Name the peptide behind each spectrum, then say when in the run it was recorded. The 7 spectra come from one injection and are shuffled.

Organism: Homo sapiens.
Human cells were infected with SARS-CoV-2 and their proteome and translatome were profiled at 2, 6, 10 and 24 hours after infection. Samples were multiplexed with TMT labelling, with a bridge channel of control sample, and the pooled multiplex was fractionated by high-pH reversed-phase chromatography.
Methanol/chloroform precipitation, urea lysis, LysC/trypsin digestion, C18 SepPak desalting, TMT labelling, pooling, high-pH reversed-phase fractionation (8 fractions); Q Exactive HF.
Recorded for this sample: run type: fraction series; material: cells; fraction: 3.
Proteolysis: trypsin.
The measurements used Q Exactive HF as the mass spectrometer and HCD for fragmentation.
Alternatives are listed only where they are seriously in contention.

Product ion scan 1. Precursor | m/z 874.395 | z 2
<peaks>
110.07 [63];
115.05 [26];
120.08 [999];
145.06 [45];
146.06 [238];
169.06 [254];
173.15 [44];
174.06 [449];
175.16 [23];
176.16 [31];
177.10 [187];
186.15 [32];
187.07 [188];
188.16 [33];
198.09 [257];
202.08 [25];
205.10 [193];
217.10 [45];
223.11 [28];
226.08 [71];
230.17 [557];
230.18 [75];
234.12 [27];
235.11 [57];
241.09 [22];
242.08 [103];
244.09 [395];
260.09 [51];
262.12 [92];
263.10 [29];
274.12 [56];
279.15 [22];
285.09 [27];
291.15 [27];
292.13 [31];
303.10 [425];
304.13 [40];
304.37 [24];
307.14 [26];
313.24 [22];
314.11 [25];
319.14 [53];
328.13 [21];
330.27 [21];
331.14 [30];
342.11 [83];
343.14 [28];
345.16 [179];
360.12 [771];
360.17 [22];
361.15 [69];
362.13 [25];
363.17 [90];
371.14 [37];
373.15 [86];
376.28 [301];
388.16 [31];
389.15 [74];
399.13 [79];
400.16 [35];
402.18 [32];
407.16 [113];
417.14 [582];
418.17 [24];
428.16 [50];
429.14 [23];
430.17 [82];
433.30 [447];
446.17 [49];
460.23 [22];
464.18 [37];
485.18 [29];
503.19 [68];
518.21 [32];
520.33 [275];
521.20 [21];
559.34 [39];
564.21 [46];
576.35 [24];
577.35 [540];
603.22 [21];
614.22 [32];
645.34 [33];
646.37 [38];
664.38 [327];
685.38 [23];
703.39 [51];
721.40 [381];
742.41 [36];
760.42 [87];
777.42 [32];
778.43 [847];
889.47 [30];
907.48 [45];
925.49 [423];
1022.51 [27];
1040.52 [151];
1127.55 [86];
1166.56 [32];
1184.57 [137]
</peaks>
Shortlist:
1. [Acetyl]-MEGGFGSDFGGSGSGK[TMT6plex], probability 0.99
Assigned peaks: {"115.05": "internal GG", "120.08": "imm(F)", "145.06": "internal GS", "146.06": "a1", "169.06": "internal EG-H2O", "174.06": "b1", "177.10": "internal GF-CO", "187.07": "internal EG", "202.08": "internal GGS", "205.10": "internal GF", "226.08": "internal EGG-H2O", "230.17": "tag ion", "235.11": "internal DF-CO", "242.08": "internal GSD-H2O", "244.09": "internal EGG", "260.09": "internal GSD", "262.12": "internal GGF", "263.10": "internal DF", "274.12": "internal FGS-H2O", "285.09": "b2-H2O", "292.13": "internal FGS", "303.10": "b2", "319.14": "internal GGFG", "342.11": "b3-H2O", "360.12": "b3", "376.28": "y1", "399.13": "b4-H2O", "407.16": "internal FGSD", "417.14": "b4", "433.30": "y2", "520.33": "y3", "559.34": "y4-H2O", "564.21": "b5", "577.35": "y4", "603.22": "b6-H2O", "646.37": "y5-H2O", "664.38": "y5", "703.39": "y6-H2O", "721.40": "y6", "760.42": "y7-H2O", "778.43": "y7", "907.48": "y8-H2O", "925.49": "y8", "1022.51": "y9-H2O", "1040.52": "y9", "1127.55": "y10", "1166.56": "y11-H2O", "1184.57": "y11"}
RT: 83.6 min

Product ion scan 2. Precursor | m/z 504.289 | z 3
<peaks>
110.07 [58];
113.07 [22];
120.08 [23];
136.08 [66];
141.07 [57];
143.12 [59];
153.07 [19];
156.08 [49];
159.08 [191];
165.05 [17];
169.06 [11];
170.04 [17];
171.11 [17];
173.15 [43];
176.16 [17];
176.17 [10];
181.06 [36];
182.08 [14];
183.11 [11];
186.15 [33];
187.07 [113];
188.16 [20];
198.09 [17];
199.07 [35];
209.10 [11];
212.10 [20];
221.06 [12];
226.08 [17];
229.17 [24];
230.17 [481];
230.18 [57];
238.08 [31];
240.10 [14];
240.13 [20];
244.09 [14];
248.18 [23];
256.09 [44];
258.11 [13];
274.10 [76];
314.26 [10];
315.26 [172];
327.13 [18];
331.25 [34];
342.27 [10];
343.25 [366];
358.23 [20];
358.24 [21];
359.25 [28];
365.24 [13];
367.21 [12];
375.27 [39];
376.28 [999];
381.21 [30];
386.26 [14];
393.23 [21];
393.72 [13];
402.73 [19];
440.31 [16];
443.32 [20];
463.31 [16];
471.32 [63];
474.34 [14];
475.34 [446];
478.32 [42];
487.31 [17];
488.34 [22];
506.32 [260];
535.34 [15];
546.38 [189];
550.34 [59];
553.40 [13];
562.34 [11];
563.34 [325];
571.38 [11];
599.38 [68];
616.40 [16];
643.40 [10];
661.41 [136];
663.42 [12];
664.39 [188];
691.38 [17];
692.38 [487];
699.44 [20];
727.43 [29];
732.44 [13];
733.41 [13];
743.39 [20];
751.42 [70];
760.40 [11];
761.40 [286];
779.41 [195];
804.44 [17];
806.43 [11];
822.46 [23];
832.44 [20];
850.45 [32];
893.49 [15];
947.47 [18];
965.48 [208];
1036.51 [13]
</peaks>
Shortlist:
1. [TMT6plex]-IYGESADAVK[TMT6plex], probability 0.99
Assigned peaks: {"136.08": "imm(Y)", "141.07": "internal SA-H2O", "143.12": "internal AV-CO", "159.08": "internal SA", "169.06": "internal GE-H2O", "171.11": "internal AV", "187.07": "internal GE", "230.17": "tag ion", "256.09": "internal GES-H2O", "258.11": "internal ADA", "274.10": "internal GES", "315.26": "a1", "343.25": "b1", "359.25": "y1-NH3", "376.28": "y1", "475.34": "y2", "478.32": "a2", "506.32": "b2", "535.34": "a3", "546.38": "y3", "563.34": "b3", "643.40": "y4-H2O", "661.41": "y4", "664.39": "a4", "692.38": "b4", "732.44": "y5", "751.42": "a5", "761.40": "b5-H2O", "779.41": "b5", "822.46": "a6", "832.44": "b6-H2O", "850.45": "b6", "947.47": "b7-H2O", "965.48": "b7", "1036.51": "b8"}
RT: 51.7 min

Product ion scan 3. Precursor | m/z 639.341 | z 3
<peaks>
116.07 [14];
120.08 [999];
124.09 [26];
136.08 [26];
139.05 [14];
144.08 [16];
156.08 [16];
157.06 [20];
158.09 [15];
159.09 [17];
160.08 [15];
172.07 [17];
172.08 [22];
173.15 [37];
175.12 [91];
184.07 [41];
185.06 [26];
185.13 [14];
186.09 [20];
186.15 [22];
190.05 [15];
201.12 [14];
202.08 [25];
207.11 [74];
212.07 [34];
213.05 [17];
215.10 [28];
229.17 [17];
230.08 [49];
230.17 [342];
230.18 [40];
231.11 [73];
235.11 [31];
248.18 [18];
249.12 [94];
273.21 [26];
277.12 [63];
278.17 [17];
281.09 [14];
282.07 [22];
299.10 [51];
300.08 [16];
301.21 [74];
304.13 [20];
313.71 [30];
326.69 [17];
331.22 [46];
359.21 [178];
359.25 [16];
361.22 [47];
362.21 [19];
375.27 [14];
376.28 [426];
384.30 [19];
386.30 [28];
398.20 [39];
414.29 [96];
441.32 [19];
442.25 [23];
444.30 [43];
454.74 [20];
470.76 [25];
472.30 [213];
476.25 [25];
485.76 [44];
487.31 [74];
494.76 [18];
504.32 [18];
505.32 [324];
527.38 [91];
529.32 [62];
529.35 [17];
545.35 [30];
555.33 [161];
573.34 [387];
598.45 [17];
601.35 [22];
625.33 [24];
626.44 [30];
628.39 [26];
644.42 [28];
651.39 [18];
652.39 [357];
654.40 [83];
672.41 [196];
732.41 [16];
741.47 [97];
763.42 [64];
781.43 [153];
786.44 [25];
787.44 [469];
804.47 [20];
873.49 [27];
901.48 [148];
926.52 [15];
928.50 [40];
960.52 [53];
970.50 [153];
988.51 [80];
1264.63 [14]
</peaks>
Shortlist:
1. [TMT6plex]-ELTVDNSFEFEK[TMT6plex], probability 0.99
Assigned peaks: {"120.08": "imm(F)", "184.07": "internal NS-H2O", "201.12": "internal TV", "202.08": "internal NS", "207.11": "internal SF-CO", "215.10": "internal VD", "230.08": "internal DN", "230.17": "tag ion", "235.11": "internal SF", "249.12": "internal FE-CO", "277.12": "internal FE", "331.22": "a1", "359.21": "b1", "359.25": "y1-NH3", "376.28": "y1", "444.30": "a2", "472.30": "b2", "487.31": "y2-H2O", "505.32": "y2", "545.35": "a3", "555.33": "b3-H2O", "573.34": "b3", "644.42": "a4", "652.39": "y3", "654.40": "b4-H2O", "672.41": "b4", "763.42": "y4-H2O", "781.43": "y4", "787.44": "b5", "873.49": "a6", "901.48": "b6", "928.50": "y5", "960.52": "a7", "970.50": "b7-H2O", "988.51": "b7", "1264.63": "b9"}
RT: 95.3 min

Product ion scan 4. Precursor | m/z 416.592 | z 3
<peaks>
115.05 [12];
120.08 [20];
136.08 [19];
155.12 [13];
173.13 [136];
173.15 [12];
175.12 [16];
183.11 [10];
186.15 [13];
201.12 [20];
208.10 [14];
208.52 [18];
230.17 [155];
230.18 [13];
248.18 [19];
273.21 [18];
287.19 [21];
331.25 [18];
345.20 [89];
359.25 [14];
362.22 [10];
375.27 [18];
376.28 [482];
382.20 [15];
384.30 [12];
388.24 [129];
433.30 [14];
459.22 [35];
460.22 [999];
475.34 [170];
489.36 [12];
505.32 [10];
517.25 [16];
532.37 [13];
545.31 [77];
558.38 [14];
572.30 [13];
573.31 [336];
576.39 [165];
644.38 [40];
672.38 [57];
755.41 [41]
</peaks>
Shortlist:
1. [TMT6plex]-DDLVTVK[TMT6plex], probability 0.99
Assigned peaks: {"173.13": "internal VT-CO", "183.11": "internal VT-H2O", "201.12": "internal VT", "230.17": "tag ion", "345.20": "b1", "359.25": "y1-NH3", "376.28": "y1", "460.22": "b2", "475.34": "y2", "545.31": "a3", "558.38": "y3-H2O", "573.31": "b3", "576.39": "y3", "644.38": "a4", "672.38": "b4", "755.41": "b5-H2O"}
RT: 55.3 min

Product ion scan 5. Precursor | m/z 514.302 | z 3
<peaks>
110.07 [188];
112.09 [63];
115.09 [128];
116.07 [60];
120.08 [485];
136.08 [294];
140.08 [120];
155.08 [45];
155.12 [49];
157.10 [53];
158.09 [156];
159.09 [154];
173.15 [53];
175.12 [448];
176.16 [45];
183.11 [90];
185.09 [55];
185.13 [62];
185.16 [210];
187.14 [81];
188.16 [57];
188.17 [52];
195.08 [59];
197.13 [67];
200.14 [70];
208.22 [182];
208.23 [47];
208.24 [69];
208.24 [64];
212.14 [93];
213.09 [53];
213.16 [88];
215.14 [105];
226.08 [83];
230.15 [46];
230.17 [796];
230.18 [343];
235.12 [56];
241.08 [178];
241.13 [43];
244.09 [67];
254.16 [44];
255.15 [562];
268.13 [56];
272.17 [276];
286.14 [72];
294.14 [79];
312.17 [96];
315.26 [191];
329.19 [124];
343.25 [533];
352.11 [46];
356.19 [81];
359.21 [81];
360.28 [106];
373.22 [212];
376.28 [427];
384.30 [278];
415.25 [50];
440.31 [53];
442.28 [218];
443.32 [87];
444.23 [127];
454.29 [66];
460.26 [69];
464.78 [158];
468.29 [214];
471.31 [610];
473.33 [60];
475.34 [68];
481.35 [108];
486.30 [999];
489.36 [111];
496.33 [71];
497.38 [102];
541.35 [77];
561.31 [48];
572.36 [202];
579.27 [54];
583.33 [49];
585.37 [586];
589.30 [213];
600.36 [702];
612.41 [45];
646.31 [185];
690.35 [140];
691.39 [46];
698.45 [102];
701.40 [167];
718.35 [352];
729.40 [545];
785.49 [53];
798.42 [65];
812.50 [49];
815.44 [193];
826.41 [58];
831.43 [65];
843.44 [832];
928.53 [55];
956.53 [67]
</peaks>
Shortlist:
1. [TMT6plex]-LQEENLVITPR, probability 0.99
Assigned peaks: {"112.09": "imm(R-NH3)", "158.09": "y1-NH3", "175.12": "y1", "185.16": "internal LV-CO", "187.14": "internal IT-CO", "197.13": "internal IT-H2O", "213.16": "internal LV", "215.14": "internal IT", "226.08": "internal EN-H2O", "230.17": "tag ion", "244.09": "internal EN", "254.16": "y2-H2O", "255.15": "y2-NH3", "272.17": "y2", "315.26": "a1", "343.25": "b1", "356.19": "y3-NH3", "373.22": "y3", "443.32": "a2", "454.29": "b2-NH3", "468.29": "y4-H2O", "471.31": "b2", "486.30": "y4", "572.36": "a3", "583.33": "b3-NH3", "585.37": "y5", "600.36": "b3", "698.45": "y6", "701.40": "a4", "729.40": "b4", "812.50": "y7", "815.44": "a5", "826.41": "b5-NH3", "843.44": "b5", "928.53": "a6", "956.53": "b6"}
RT: 73.6 min

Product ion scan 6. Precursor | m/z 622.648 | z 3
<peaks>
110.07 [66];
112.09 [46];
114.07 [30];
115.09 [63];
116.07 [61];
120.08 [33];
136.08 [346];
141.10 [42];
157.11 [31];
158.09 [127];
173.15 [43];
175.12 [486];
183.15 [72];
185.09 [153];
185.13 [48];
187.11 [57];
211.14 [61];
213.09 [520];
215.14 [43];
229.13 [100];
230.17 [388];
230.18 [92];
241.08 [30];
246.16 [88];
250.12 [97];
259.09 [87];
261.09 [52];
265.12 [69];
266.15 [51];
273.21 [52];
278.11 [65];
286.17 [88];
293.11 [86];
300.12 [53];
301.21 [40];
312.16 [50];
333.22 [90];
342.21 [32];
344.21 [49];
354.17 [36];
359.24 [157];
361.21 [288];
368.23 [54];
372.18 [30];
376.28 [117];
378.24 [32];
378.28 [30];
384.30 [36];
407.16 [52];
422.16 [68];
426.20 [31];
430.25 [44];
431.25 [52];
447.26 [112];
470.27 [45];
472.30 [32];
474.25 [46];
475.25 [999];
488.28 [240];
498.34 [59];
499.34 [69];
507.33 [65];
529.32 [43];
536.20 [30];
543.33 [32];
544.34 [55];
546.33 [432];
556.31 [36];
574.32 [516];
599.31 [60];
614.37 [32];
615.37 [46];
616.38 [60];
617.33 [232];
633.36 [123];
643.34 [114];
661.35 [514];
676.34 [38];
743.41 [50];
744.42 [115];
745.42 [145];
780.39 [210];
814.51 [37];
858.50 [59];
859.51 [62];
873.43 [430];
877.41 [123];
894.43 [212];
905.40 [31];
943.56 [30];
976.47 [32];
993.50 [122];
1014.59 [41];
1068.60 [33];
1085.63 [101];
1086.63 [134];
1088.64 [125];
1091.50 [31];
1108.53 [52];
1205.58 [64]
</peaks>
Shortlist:
1. [TMT6plex]-MNVSPDVNYEELAR, probability 0.99
Assigned peaks: {"112.09": "imm(R-NH3)", "136.08": "imm(Y)", "157.11": "y1-H2O", "158.09": "y1-NH3", "175.12": "y1", "185.09": "internal SP", "185.13": "internal LA", "187.11": "internal VS", "213.09": "internal PD", "229.13": "y2-NH3", "230.17": "tag ion", "241.08": "internal EE-H2O", "246.16": "y2", "250.12": "internal NY-CO", "259.09": "internal EE", "265.12": "internal YE-CO", "278.11": "internal NY", "293.11": "internal YE", "300.12": "internal SPD", "312.16": "internal PDV", "333.22": "a1", "342.21": "y3-NH3", "354.17": "internal EEL-H2O", "359.24": "y3", "361.21": "b1", "372.18": "internal EEL", "407.16": "internal NYE", "422.16": "internal YEE", "426.20": "internal PDVN", "447.26": "a2", "470.27": "y4-H2O", "475.25": "b2", "488.28": "y4", "536.20": "internal NYEE", "546.33": "a3", "556.31": "b3-H2O", "574.32": "b3", "599.31": "y5-H2O", "617.33": "y5", "633.36": "a4", "643.34": "b4-H2O", "661.35": "b4", "780.39": "y6", "873.43": "b6", "877.41": "y7-NH3", "894.43": "y7", "976.47": "y8-NH3", "993.50": "y8", "1091.50": "y9-NH3", "1108.53": "y9", "1205.58": "y10"}
RT: 80.9 min

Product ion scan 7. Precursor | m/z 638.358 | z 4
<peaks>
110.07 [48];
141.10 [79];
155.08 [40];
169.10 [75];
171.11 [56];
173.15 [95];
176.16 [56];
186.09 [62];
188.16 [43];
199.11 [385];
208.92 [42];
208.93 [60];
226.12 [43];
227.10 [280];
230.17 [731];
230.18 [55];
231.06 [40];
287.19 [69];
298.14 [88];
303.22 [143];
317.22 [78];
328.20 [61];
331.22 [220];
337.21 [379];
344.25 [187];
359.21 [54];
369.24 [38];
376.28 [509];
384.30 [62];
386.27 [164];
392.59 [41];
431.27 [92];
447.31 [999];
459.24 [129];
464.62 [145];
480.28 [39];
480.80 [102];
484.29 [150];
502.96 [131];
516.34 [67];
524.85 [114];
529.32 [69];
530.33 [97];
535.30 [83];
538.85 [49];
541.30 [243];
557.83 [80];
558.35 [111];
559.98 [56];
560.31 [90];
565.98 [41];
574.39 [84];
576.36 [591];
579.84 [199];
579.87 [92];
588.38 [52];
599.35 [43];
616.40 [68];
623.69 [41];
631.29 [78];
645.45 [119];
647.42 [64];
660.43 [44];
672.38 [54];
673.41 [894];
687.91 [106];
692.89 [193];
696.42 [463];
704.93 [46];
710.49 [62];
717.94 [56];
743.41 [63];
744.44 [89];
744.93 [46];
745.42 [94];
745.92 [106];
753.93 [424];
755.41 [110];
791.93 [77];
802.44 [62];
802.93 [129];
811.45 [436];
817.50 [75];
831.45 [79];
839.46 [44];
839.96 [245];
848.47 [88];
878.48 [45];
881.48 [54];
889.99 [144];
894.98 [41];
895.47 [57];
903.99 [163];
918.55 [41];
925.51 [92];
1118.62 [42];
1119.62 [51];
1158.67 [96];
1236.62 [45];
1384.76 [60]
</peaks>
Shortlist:
1. [TMT6plex]-RPLRPQVVTDDDGQAPEAK[TMT6plex], probability 0.99
Assigned peaks: {"141.10": "internal AP-CO", "169.10": "internal AP", "186.09": "internal GQ", "199.11": "internal PE-CO", "226.12": "internal PQ", "227.10": "internal PE", "230.17": "tag ion", "231.06": "internal DD", "298.14": "internal APE", "328.20": "y4-H2O++", "337.21": "y4++", "376.28": "y1", "386.27": "b1", "392.59": "b8+++", "447.31": "y2", "464.62": "b10+++", "480.80": "b6-NH3++", "502.96": "b11+++", "530.33": "b7-NH3++", "538.85": "b7++", "541.30": "b12+++", "558.35": "y3-H2O", "560.31": "b13+++", "576.36": "y3", "579.87": "b8-NH3++", "588.38": "b8++", "673.41": "y4", "687.91": "b10-NH3++", "696.42": "b10++", "744.44": "y5", "744.93": "b11-H2O++", "745.42": "b11-NH3++", "745.92": "b11-NH3++ isotope", "753.93": "b11++", "802.44": "b12-H2O++", "802.93": "b12-NH3++", "811.45": "b12++", "831.45": "b13-NH3++", "839.96": "b13++", "894.98": "b14-H2O++", "895.47": "b14-NH3++", "903.99": "b14++"}
RT: 35.2 min